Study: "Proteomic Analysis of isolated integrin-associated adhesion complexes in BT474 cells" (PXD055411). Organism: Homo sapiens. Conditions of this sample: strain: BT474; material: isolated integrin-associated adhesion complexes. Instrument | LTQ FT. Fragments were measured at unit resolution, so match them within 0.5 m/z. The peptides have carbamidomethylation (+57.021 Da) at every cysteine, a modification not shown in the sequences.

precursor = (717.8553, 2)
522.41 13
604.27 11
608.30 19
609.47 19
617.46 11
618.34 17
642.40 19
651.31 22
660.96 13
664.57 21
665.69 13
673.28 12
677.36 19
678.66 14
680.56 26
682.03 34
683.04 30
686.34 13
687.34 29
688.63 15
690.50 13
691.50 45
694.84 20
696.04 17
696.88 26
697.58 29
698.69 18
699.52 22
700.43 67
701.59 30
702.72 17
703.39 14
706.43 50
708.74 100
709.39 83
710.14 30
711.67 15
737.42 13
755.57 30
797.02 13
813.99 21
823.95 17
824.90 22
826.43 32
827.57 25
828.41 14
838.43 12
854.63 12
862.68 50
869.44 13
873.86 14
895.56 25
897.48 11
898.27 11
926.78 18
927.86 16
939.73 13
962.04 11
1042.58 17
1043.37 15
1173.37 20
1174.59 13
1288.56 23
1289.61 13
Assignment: no reliable match
Precursor neutral mass: 1433.696 Da